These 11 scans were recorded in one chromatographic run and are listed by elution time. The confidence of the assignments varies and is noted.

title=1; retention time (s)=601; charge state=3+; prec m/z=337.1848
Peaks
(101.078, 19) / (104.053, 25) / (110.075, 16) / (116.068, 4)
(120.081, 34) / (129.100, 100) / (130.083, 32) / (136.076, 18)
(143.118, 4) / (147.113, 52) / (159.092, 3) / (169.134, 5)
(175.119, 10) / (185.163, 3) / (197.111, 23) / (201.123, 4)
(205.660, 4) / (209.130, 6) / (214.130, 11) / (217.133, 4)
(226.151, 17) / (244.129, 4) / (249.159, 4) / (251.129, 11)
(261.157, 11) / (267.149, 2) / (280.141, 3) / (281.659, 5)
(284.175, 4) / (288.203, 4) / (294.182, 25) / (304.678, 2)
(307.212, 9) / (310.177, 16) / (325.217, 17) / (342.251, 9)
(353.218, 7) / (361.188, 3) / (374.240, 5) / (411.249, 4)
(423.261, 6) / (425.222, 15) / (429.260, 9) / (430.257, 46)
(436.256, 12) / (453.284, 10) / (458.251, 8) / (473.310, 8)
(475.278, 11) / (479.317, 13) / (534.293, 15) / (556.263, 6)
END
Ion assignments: y1 +K (147.11); y2 +F (294.18); y3 +M (425.22); y4 +M (556.26); b2 +KP (226.15); b3 +V (325.22); b4 +Q (453.28); b2-NH3 (209.13); b3-H2O (307.21); b4-NH3 (436.26); immonium M (104.05); immonium F (120.08)
Rank 1: KPVQMMFK via the M+1 peak - 0.99

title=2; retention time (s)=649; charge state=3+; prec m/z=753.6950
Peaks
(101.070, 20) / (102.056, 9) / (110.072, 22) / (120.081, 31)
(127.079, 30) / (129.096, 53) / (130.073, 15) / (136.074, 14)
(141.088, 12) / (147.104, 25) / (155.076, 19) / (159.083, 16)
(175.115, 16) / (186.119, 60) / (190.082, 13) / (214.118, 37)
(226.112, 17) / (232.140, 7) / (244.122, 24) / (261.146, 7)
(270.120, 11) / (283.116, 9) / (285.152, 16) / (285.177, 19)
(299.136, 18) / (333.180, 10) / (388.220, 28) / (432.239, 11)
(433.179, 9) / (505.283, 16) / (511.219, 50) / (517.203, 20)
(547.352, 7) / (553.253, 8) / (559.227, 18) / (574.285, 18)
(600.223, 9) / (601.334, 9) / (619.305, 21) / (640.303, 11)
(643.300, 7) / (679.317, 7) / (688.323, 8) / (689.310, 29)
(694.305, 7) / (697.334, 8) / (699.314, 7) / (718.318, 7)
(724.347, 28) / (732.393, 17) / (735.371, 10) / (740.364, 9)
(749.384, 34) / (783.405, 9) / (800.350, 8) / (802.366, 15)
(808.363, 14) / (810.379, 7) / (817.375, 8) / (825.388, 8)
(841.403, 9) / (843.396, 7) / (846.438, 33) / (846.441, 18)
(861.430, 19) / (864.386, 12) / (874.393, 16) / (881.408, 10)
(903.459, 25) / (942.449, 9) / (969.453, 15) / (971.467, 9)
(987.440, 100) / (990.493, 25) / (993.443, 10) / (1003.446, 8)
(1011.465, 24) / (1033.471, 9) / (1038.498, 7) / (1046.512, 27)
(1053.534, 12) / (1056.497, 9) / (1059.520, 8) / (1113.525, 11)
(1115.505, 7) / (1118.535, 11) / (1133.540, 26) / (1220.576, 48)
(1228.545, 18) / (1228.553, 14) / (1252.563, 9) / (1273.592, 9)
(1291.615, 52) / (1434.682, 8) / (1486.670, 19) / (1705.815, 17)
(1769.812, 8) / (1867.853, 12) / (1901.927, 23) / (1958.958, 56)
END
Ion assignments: y3 +GEK (333.18); y7 (749.38); y8 +P (846.44); y9 +G (903.46); y10 +S (990.49); y12 +GA (1118.54); y18 (1705.82); y20 +PV (1901.93); y21 +G (1958.96); y6-NH3 (619.31); y21-NH3^2+ (971.47); b14-NH3 (1252.56); immonium Q (101.07); immonium E (102.06); immonium F (120.08)
Rank 1: GDQGPVGRSGETGASGPP[Oxidation]GFVGEK - 0.35; or anything else - 0.65

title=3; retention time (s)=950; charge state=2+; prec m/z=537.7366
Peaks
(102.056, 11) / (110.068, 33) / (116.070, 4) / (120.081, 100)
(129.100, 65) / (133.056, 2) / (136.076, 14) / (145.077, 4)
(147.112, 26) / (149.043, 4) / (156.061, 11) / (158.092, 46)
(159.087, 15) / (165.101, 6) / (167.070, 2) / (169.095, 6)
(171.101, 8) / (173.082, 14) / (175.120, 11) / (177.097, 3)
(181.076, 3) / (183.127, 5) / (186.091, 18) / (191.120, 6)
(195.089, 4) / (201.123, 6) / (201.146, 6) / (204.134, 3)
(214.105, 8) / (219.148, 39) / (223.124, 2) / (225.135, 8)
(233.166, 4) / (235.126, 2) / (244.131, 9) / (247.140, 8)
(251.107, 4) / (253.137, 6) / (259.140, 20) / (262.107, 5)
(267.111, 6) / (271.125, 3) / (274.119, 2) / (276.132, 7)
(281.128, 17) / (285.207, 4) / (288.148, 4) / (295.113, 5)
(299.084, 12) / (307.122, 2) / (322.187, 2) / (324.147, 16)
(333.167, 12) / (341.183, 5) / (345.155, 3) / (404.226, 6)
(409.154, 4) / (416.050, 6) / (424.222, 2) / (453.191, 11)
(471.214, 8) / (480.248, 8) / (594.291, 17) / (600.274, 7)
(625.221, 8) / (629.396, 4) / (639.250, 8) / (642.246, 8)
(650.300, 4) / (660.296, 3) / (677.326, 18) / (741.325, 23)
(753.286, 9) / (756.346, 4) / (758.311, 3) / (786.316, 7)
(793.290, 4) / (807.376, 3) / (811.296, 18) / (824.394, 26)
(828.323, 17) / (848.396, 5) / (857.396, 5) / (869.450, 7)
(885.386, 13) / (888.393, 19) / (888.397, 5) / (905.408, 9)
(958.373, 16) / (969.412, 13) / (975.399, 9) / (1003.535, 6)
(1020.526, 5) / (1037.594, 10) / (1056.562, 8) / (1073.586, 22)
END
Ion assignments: y6 (642.25); y7 +W (828.32); y8 +F (975.40); b2 +VF (247.14); b6 (756.35); b7 +E (885.39); y6-NH3 (625.22); y7-NH3 (811.30); y8-NH3 (958.37); a2 (219.15); a7 (857.40); FWH internal (471.21); immonium E (102.06); immonium F (120.08)
Rank 1: VFWHEGENG - 0.75; or anything else - 0.25

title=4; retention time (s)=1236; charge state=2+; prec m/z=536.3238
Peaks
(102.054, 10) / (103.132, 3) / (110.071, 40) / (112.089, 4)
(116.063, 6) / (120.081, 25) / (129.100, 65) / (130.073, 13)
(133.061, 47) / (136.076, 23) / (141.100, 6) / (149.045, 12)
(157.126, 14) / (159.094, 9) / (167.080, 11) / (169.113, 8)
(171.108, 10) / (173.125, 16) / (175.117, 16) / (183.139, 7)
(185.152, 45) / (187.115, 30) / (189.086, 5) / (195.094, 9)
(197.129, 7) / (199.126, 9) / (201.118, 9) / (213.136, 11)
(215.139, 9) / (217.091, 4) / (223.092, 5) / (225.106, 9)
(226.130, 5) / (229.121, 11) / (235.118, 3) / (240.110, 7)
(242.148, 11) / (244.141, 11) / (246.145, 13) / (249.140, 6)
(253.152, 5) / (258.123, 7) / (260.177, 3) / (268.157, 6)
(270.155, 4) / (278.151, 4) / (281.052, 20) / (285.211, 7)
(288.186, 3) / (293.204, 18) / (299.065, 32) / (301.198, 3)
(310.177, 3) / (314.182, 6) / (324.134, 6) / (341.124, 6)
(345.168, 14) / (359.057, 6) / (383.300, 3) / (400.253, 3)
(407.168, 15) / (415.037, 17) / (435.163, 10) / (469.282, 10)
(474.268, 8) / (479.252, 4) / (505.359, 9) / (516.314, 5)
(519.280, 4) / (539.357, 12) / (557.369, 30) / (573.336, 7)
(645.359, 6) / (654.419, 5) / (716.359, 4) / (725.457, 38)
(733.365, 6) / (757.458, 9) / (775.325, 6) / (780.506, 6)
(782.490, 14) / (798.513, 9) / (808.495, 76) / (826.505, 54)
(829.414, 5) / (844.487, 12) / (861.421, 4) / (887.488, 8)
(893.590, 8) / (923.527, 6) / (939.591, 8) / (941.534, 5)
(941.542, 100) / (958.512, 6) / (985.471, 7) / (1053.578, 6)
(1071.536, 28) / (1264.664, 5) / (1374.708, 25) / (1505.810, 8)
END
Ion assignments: y2 +GG (133.06); y3 +L (246.15); y6 +AKA (516.31); y7 +E (645.36); b2 +TL (215.14); b8 (826.51); b9 +L (939.59); y7-H2O^2+ (314.18); b2-H2O (197.13); b8-H2O (808.50); a8 (798.51); immonium E (102.05)
Rank 1: TLLVEAKALGG - 0.98

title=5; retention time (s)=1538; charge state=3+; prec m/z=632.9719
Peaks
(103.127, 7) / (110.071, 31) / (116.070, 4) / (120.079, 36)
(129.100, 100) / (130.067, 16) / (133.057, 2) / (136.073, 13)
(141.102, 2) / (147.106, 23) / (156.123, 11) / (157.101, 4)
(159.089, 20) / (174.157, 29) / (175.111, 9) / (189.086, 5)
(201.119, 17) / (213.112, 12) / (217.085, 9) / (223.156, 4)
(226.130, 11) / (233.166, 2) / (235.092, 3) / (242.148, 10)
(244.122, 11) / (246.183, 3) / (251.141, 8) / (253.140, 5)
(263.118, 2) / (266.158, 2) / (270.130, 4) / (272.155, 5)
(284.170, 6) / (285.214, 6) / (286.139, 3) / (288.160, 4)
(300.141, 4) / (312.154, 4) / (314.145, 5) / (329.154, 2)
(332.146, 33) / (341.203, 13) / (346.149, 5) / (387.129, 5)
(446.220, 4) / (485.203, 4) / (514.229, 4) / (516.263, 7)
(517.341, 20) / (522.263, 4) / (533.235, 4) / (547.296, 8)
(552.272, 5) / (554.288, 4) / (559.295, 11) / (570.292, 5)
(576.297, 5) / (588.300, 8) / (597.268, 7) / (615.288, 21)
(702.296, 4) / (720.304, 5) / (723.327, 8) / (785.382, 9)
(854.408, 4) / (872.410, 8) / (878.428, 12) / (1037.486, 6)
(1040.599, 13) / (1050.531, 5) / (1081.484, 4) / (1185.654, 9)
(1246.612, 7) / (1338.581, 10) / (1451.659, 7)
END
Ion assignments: y2 +HK (284.17); y4 +DD (514.23); y7 +GIT (785.38); y8 +S (872.41); b8 (878.43); y5-H2O (597.27); y8-H2O (854.41); immonium H (110.07); immonium F (120.08)
Rank 1: KIFTSDADFSGITDDHK - 0.80; or anything else - 0.20

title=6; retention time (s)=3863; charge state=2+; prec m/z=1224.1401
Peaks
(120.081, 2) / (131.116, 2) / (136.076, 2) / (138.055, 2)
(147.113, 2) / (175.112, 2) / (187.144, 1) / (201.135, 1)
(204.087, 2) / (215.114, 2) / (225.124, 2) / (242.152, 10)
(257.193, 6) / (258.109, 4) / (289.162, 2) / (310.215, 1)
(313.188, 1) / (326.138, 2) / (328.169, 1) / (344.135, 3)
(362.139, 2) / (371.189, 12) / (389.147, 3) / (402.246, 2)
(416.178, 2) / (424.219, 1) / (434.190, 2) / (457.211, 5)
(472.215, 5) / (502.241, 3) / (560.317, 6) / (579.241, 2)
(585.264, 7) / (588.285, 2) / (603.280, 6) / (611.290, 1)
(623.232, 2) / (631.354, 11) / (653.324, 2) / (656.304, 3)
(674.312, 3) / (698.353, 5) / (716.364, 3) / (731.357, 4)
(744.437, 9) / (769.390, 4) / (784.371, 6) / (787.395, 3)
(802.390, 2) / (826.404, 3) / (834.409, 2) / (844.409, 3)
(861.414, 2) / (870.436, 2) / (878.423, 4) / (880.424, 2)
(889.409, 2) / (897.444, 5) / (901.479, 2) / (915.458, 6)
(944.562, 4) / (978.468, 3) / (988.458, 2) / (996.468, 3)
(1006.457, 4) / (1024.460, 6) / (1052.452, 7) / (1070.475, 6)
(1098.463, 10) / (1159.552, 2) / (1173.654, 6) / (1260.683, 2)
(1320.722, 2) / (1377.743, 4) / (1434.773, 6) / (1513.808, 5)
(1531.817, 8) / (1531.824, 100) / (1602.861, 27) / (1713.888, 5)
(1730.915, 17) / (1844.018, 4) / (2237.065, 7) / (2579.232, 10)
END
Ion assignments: y2 +NR (289.16); y3 +L (402.25); y5 +GT (560.32); y6 +A (631.35); y7 +I (744.44); y9 +SI (944.56); y11 +TQ (1173.65); y12 +F (1320.72); y13 +G (1377.74); y14 +G (1434.77); y15 +P (1531.82); y16 +A (1602.86); y17 +Q (1730.92); y18 +I (1844.02); b2 +LQ (242.15); b3 +E (371.19); b4 +M (502.24); b5 +T (603.28); b6 +I (716.36); b7 +Q (844.41); b8 +A (915.46); y15-H2O (1513.81); y17-NH3 (1713.89); b2-NH3 (225.12); b5-H2O (585.26); b6-H2O (698.35); b7-H2O (826.40); b8-H2O (897.44); QE internal (258.11); IQA internal (313.19); EMT internal (362.14); QEM internal (389.15); immonium F (120.08)
Rank 1: LQEMTIQAPGGFTQSIIAGTLNR via the M+1 peak - 0.99

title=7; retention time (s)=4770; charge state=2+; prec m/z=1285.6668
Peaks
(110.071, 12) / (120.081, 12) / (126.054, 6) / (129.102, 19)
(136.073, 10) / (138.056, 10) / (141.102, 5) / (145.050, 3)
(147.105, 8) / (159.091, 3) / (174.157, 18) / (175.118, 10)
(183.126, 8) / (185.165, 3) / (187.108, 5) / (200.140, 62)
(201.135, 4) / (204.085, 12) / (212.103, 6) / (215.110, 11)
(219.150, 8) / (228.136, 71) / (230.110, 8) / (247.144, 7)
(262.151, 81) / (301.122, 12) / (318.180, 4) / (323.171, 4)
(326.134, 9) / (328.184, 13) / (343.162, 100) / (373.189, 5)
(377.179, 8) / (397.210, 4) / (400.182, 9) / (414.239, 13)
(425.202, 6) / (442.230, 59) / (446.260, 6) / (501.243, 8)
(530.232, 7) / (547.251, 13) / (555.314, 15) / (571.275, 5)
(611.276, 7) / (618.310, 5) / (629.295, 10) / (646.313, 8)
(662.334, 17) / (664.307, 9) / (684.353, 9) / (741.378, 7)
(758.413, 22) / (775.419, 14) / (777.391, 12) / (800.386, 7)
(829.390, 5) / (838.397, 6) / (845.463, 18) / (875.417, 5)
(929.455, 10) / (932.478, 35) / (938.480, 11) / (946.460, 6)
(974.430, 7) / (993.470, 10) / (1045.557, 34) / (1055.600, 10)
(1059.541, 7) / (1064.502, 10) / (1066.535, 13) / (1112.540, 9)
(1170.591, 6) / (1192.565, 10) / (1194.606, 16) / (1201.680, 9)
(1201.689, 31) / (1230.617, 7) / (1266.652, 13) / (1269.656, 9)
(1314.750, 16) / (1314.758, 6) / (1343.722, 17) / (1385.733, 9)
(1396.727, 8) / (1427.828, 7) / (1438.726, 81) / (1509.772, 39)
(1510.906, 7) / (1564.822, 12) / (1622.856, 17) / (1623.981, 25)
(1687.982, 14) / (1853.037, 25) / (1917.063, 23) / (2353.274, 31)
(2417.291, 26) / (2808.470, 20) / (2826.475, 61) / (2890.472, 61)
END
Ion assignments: y4 (446.26); y6 +TD (662.33); y7 +I (775.42); y8 +Y (938.48); y9 +Q (1066.54); y10 +Q (1194.61); y12 +PF (1438.73); y13 +A (1509.77); y14 +L (1622.86); b2 +FV (247.14); b3 +A (318.18); b5 +ND (547.25); b6 +V (646.31); b8 +QT (875.42); b9 +A (946.46); b10 +L (1059.54); y1-H2O (129.10); b5-NH3 (530.23); b6-NH3 (629.30); a2 (219.15); immonium F (120.08); immonium Y (136.07)
Rank 1: FVANDVQTALAPFQQYITDAEVK via the M+2 peak - 0.90

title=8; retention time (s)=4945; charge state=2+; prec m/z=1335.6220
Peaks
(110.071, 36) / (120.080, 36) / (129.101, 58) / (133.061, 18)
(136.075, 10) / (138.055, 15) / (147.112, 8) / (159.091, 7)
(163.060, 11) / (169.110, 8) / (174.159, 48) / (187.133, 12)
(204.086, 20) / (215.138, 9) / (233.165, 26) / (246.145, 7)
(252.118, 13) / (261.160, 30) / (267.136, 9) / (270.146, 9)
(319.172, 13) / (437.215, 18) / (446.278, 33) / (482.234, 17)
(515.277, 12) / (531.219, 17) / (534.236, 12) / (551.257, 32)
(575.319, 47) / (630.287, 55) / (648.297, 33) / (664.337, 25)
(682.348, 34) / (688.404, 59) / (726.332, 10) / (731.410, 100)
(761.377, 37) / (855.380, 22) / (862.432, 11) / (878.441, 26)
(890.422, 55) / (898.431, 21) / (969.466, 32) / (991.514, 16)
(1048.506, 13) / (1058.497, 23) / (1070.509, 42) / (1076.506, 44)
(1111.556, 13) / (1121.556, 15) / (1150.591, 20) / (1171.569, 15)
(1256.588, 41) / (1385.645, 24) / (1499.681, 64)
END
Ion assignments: y3 +GSR (319.17); y4 +Y (482.23); y6 +SL (682.35); y8 +TD (898.43); y9 +A (969.47); y10 +T (1070.51); y11 +W (1256.59); y12 +E (1385.65); y13 +N (1499.68); b2 +FI (261.16); y6-H2O (664.34); a2 (233.17); NEWT internal (531.22); immonium F (120.08); immonium Y (136.08); immonium W (159.09)
Rank 1: FIFFDGEEAINEWTATDSLYGSR via the M+2 peak - 0.90

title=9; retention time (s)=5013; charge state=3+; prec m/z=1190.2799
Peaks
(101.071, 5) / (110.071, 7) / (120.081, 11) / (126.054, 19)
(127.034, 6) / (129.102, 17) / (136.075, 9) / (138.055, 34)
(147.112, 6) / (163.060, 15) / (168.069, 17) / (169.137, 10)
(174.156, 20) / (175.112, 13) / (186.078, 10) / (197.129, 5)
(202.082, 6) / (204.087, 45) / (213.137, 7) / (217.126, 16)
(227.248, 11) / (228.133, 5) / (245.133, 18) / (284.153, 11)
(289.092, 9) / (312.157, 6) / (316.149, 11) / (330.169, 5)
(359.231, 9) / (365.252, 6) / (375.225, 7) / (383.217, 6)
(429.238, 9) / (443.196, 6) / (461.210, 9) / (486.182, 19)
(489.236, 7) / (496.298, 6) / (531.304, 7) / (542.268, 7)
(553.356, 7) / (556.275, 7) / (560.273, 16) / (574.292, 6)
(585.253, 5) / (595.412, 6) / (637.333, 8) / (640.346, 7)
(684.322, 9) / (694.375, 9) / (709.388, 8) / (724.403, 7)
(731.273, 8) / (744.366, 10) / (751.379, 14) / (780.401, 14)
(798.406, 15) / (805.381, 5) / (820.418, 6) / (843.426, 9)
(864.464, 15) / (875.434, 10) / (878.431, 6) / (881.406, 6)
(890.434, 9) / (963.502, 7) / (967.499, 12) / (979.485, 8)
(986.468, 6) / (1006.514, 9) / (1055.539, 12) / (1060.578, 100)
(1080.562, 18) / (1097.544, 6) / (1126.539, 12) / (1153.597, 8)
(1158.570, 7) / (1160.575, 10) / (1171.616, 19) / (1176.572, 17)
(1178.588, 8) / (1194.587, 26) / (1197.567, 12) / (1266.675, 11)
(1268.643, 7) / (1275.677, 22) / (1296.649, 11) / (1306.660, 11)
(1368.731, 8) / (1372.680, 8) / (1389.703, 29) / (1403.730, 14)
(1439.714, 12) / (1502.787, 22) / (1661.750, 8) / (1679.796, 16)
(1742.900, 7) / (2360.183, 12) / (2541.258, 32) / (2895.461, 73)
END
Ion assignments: y3 +AHR (383.22); y4 +L (496.30); y6 +EV (724.40); y8 +QD (967.50); y9 +L (1080.56); y11 +SV (1266.68); y14^2+ +NNT (798.41); y15 +F (1742.90); y21 (2541.26); y22^2+ +A (1306.66); y25 +PSV (2895.46); b2 +IM (245.13); b5 +ISE (574.29); y25-NH3^2+ (1439.71); b5-H2O (556.28); ISE-H2O internal (312.16); SEV internal (316.15); ISE internal (330.17); ISEV internal (429.24); MISE internal (461.21); PEYV internal (489.24); immonium Q (101.07); immonium H (110.07); immonium F (120.08); immonium Y (136.08)
Rank 1: IMISEVPSVAPEYVYFFNNTSVLQDEVLAHR via the M+1 peak - 0.80; or IMISEVPSVAPEYVYFFNNTSVIQDEVLAHR via the M+1 peak - 0.05

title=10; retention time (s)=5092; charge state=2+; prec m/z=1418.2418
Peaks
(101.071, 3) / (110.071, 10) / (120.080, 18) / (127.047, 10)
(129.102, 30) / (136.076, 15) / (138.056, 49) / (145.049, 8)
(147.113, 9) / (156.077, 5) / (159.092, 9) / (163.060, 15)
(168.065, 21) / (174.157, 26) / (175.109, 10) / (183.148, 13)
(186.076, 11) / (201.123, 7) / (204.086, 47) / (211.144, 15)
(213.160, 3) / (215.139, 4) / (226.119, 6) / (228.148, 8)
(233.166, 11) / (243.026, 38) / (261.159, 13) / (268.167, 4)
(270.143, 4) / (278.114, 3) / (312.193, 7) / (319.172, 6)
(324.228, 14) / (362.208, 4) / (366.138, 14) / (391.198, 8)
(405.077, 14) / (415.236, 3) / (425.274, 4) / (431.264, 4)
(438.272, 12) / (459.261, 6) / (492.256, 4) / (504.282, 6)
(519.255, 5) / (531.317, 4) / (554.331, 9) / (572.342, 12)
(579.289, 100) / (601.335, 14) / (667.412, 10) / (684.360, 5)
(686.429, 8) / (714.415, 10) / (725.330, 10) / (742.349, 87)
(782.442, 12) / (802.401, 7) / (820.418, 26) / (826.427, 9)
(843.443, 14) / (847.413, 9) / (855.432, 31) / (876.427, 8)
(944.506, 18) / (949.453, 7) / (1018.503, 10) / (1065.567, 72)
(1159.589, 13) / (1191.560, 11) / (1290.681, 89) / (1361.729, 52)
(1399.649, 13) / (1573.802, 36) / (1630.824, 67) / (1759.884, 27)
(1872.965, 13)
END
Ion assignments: y3 +GSR (319.17); y5 +PY (579.29); y6 +Y (742.35); y7 +I (855.43); y9 +PI (1065.57); y11 +PQ (1290.68); y12 +A (1361.73); y14 +PD (1573.80); y15 +G (1630.82); y16 +E (1759.88); y17 +L (1872.97); y18^2+ +Y (1018.50); b2 +LF (261.16); b3 +T (362.21); b4 +P (459.26); b5 +L (572.34); y6-NH3 (725.33); b5-H2O (554.33); b6-H2O (667.41); b7-NH3 (782.44); b8-H2O (944.51); a2 (233.17); a4 (431.26); PL-CO internal (183.15); PL internal (211.14); PQ internal (226.12); NY internal (278.11); TPL internal (312.19); PLL internal (324.23); LNY internal (391.20); TPLL internal (425.27); PLLN internal (438.27); LLNY internal (504.28); PLLNY internal (601.34); PLLNYL internal (714.42); immonium Q (101.07); immonium F (120.08); immonium Y (136.08)
Rank 1: LFTPLLNYLEGPDAPQPIIYPYGSR via the M+1 peak - 0.95

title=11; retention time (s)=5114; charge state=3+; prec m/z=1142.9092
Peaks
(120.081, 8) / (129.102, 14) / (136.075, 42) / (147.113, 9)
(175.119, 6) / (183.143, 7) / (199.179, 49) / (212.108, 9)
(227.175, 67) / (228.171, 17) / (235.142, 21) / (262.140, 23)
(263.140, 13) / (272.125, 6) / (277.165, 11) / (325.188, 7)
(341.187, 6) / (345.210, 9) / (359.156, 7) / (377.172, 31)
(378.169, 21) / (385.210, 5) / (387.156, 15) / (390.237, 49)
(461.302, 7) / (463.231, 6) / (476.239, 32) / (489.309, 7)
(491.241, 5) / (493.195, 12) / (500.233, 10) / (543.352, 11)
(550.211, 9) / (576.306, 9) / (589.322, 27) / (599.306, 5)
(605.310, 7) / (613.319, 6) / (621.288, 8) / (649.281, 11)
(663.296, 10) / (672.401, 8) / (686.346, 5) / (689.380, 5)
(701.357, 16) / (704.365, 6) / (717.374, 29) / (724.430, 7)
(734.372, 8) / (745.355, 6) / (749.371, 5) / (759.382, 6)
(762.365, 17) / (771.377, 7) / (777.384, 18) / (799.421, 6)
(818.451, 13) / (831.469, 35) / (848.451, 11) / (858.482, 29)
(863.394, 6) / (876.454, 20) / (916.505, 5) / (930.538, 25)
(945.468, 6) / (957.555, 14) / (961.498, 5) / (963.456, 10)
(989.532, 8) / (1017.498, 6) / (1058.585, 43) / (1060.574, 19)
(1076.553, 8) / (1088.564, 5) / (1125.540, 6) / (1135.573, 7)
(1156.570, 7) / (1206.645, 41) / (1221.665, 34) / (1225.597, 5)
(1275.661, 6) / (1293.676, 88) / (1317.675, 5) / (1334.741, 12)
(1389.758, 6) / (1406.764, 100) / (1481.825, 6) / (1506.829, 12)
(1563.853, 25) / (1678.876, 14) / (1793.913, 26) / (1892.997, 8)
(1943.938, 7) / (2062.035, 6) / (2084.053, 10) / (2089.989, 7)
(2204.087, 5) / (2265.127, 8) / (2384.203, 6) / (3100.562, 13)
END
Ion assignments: y1 +R (175.12); y5 (543.35); y6 +E (672.40); y7 +W (858.48); y8 +V (957.56); y9 +T (1058.59); y10 +Y (1221.67); y11 +I (1334.74); y12 +F (1481.83); y18 (2084.05); y21 +DGK (2384.20); y27 (3100.56); b3 +LPN (325.19); b10 (1156.57); b18-H2O^2+ (963.46); b22-H2O^2+ (1225.60); immonium F (120.08); immonium Y (136.08)
Rank 1: LPNPFTEELDGKPTDSSDFIYTVWEGIVVR via the M+2 peak - 0.90

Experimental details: Protease for the digest: trypsin.